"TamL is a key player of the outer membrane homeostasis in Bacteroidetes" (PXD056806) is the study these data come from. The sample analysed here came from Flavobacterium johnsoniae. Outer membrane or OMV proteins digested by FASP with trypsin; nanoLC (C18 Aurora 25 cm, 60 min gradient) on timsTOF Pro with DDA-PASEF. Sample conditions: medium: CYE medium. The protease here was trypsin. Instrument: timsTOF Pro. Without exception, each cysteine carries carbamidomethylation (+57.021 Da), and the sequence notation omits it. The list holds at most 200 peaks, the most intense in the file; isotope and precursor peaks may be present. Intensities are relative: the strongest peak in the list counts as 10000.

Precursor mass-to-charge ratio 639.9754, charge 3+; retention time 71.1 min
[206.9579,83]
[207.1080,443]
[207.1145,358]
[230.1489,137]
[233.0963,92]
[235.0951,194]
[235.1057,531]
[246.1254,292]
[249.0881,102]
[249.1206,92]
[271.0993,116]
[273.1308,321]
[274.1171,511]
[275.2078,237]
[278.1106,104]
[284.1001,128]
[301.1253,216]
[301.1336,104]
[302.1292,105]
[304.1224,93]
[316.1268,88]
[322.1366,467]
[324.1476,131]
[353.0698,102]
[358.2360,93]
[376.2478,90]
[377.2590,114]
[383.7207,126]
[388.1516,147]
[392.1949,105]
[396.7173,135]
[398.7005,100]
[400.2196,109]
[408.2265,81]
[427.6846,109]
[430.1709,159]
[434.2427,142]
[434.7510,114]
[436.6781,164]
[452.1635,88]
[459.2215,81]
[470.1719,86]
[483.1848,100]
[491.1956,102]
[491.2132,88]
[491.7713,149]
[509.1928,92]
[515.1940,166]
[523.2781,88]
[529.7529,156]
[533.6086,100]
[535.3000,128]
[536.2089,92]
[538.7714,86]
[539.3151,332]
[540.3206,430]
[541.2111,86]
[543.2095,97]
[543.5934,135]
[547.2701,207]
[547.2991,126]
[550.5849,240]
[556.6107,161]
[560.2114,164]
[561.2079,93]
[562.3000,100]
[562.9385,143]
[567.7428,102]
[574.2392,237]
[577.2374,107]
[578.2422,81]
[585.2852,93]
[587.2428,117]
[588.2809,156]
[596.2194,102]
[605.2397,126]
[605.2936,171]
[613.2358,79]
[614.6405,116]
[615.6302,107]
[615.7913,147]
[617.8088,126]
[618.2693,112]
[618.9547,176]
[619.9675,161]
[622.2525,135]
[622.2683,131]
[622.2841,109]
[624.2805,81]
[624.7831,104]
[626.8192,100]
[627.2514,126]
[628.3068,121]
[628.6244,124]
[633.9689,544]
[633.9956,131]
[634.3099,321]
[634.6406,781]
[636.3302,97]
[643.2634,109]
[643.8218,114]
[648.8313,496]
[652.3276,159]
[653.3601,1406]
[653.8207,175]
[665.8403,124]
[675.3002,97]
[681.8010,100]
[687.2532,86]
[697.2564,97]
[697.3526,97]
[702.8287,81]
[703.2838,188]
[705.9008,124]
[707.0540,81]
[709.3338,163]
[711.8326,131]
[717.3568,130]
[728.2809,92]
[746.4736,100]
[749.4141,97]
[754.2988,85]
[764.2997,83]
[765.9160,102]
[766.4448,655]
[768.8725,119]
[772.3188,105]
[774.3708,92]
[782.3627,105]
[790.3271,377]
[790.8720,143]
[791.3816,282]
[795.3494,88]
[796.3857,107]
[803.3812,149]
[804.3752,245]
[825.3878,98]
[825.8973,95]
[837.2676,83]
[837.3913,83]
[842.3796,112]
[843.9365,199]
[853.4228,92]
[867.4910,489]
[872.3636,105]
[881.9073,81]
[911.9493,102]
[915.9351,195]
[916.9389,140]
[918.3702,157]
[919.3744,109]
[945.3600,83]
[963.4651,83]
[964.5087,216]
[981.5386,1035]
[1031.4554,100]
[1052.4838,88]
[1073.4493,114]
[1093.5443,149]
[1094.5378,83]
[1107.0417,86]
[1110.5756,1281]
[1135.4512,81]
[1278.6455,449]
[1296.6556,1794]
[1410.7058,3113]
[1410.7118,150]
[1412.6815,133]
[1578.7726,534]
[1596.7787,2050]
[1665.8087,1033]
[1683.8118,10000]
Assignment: SFSWNWENTLNYTKK
Probability: 99%
Formula: C89H124N22O26
Calculated monoisotopic mass: 1916.9057 Da
Explained intensity: 64%
Cleavages seen: 13 of 14
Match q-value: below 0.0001
Source protein: TonB-linked outer membrane protein, SusC/RagA family (SAMN05444388_101374, A0A1M5GE35)
Location: 512-526
Organism: Flavobacterium johnsoniae
Observed mass: 1916.904 Da
Peak assignments: y2 at 275.21 | y3 at 376.25 | y4 at 539.32 | y5 at 653.36 | y6 at 766.44 | y6++ at 383.72 | y7 at 867.49 | y7++ at 434.24 | y8 at 981.54 | y9 at 1110.58 | y10 at 1296.66 | y10++ at 648.83 | y11 at 1410.71 | y12 at 1596.78 | y13 at 1683.81 | y14++ at 915.94 | b2 at 235.11 | b3 at 322.14 | b5 at 622.27 | y5-NH3 at 636.33 | y6-NH3 at 749.41 | y8-NH3 at 964.51 | y9-NH3 at 1093.54 | y9-NH3++ at 547.27 | y10-H2O at 1278.65 | y11-NH3++ at 697.35 | y12-H2O at 1578.77 | y13-H2O at 1665.81 | b3-H2O at 304.12 | b5-NH3 at 605.24 | b6-H2O at 790.33 | b9-NH3 at 1135.45 | a2 at 207.11 | parent-H2O+++ at 633.97 | int(TK) at 230.15 | int(SW-CO) at 246.13 | int(SW) at 274.12 | int(NY) at 278.11 | int(WE) at 316.13 | int(NWE) at 430.17 | int(SWNW) at 574.24